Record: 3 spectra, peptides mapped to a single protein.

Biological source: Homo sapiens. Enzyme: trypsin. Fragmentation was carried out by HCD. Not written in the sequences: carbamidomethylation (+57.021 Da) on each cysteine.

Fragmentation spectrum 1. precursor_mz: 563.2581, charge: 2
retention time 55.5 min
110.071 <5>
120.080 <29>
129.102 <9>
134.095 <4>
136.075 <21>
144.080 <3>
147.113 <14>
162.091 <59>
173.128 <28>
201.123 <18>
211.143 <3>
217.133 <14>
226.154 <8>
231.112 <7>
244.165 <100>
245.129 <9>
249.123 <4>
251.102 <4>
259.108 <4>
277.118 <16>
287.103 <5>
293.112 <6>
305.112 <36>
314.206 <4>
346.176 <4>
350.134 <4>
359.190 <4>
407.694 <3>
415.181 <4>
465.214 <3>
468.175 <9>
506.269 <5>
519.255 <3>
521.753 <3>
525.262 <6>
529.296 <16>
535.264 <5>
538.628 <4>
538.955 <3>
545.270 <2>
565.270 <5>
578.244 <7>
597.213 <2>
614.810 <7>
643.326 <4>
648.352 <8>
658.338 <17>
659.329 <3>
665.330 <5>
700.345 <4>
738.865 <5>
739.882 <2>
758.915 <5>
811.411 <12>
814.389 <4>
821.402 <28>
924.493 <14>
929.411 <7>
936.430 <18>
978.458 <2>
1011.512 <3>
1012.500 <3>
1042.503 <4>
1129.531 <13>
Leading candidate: [+42.0106]-FDYEGLDPK [confident]
Fragment assignments: 120.08 immonium F | 129.10 y_1-H2O+ | 136.08 immonium Y | 147.11 y_1+ | 162.09 a_1+ | 226.15 y_2-H2O+ | 244.17 y_2+ | 277.12 a_2+ | 287.10 b_2-H2O+ | 293.11 int(YE) | 305.11 b_2+ | 350.13 int(YEG) | 359.19 y_3+ | 415.18 int(EGLD) | 468.18 b_3+ | 529.30 y_5+ | 597.21 b_4+ | 658.34 y_6+ | 821.40 y_7+ | 936.43 y_8+
Likely co-fragmented peptide: IPFTVSLDNGHSFPR [z=3] - 211.14 b_2+ | 506.27 y_4+ | 643.33 y_5+ | 700.35 y_6+ | 814.39 y_7+ | 1042.50 y_9+ | 1129.53 y_10+

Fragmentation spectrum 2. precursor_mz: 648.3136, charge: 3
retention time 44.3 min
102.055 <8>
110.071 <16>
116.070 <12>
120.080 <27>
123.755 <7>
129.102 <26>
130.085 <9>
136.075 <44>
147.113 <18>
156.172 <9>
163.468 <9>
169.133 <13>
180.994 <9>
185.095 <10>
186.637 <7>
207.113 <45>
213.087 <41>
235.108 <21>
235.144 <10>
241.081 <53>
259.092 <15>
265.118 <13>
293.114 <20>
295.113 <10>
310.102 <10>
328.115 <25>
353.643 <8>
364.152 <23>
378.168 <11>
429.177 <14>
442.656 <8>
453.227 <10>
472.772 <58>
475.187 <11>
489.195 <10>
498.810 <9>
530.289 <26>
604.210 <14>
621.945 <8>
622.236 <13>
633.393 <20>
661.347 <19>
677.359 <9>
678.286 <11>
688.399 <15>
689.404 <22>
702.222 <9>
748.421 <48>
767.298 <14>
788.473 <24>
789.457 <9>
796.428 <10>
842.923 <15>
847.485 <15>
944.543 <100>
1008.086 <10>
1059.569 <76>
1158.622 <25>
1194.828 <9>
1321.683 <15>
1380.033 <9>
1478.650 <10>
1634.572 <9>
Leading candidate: [+42.0106]-TDSFEYVDPVDGTVTKK [confident]
Fragment assignments: 102.06 immonium E | 116.07 a_1+ | 120.08 immonium F | 129.10 y_1-H2O+ | 130.09 y_1-NH3+ | 136.08 immonium Y | 147.11 y_1+ | 207.11 int(SF-CO) | 213.09 int(DP) | 235.11 int(SF) | 241.08 b_2-H2O+ | 259.09 b_2+ | 265.12 int(EY-CO) | 293.11 int(EY) | 328.12 b_3-H2O+ | 364.15 int(SFE) | 378.17 int(YVD) | 472.77 y_9++ | 475.19 b_4-H2O+ | 530.29 y_10++ | 622.24 b_5+ | 633.39 y_6+ | 661.35 y_12++ | 748.42 y_7+ | 767.30 b_6-H2O+ | 842.92 y_15++ | 847.49 y_8+ | 944.54 y_9+ | 1059.57 y_10+ | 1158.62 y_11+ | 1321.68 y_12+

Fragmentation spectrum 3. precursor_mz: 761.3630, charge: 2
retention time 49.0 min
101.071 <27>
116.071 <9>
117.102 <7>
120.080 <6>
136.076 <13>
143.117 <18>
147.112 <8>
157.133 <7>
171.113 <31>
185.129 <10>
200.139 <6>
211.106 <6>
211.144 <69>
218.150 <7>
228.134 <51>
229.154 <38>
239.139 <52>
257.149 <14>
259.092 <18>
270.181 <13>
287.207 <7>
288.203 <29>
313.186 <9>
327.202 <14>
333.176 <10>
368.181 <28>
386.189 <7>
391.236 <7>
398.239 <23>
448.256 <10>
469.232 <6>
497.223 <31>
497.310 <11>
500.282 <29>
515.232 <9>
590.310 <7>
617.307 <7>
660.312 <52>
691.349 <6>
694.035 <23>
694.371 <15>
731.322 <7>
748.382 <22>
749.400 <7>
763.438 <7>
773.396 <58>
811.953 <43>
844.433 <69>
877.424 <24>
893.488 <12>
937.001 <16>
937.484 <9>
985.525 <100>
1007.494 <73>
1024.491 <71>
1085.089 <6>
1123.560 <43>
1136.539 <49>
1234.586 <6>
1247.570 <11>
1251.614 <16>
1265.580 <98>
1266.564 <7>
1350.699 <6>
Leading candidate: [+42.0106]-TIEEYAICPDLR [confident]
Fragment assignments: 116.07 a_1+ | 136.08 immonium Y | 157.13 int(AI-CO) | 185.13 int(AI) | 229.15 a_2+ | 239.14 b_2-H2O+ | 257.15 b_2+ | 259.09 int(EE) | 288.20 y_2+ | 368.18 b_3-H2O+ | 386.19 b_3+ | 497.22 b_4-H2O+ | 500.28 y_4+ | 515.23 b_4+ | 660.31 y_5+ | 731.32 b_6-H2O+ | 773.40 y_6+ | 844.43 y_7+ | 1007.49 y_8+ | 1136.54 y_9+ | 1247.57 y_10-H2O+ | 1265.58 y_10+

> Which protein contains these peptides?
Phosphoglucomutase-like protein 5 (PGM5, Q15124).

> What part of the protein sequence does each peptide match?
TIEEYAICPDLR (158-169), FDYEGLDPK (433-441), TDSFEYVDPVDGTVTKK (476-492).

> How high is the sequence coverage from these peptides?
38/567 residues (7%).